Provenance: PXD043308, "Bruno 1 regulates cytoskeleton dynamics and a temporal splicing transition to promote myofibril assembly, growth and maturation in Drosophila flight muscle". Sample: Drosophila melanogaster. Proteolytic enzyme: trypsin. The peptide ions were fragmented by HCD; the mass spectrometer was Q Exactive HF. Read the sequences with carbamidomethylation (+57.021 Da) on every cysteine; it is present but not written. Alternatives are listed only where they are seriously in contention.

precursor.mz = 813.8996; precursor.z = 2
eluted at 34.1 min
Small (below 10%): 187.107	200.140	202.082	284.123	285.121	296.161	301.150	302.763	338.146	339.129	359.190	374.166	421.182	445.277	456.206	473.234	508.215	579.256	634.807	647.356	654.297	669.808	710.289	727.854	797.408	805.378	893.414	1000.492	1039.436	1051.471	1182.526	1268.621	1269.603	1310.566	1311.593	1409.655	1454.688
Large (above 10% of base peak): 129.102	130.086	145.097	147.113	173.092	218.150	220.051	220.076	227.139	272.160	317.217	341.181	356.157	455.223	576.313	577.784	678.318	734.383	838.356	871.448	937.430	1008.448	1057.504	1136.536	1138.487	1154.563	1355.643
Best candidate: TAVSNPGEHSAMQVAK
Match confidence: 0.99
Modifications: none
Calculated mass: 1625.7832 Da
Error: +0.9 ppm
Bond coverage: 14 of 15
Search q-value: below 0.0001
Source protein: Small ribosomal subunit protein mS29 (mRpS29, Q9W253)
Order not fixed by the main ion series: T1-A2
Peaks accounted for: [(129.10, "y1-18"), (130.09, "y1-17"), (145.10, "a2"), (147.11, "y1"), (173.09, "b2"), (187.11, "int VS"), (200.14, "y2-18"), (202.08, "int SN"), (218.15, "y2"), (272.16, "b3"), (284.12, "int PGE"), (301.15, "int VSN"), (317.22, "y3"), (341.18, "b4-18"), (356.16, "int SNPG"), (359.19, "b4"), (421.18, "int PGEH"), (445.28, "y4"), (455.22, "b5-18"), (456.21, "b5-17"), (473.23, "b5"), (508.22, "int PGEHS"), (576.31, "y5"), (577.78, "y11^2"), (579.26, "int PGEHSA"), (634.81, "y12^2"), (647.36, "y6"), (669.81, "y13-17^2"), (678.32, "y13^2"), (727.85, "y14^2"), (734.38, "y7"), (805.38, "prec-17^2"), (871.45, "y8"), (893.41, "b9"), (1000.49, "y9"), (1051.47, "b11"), (1057.50, "y10"), (1136.54, "y11-18"), (1154.56, "y11"), (1182.53, "b12"), (1268.62, "y12"), (1310.57, "b13"), (1355.64, "y13"), (1409.66, "b14"), (1454.69, "y14")]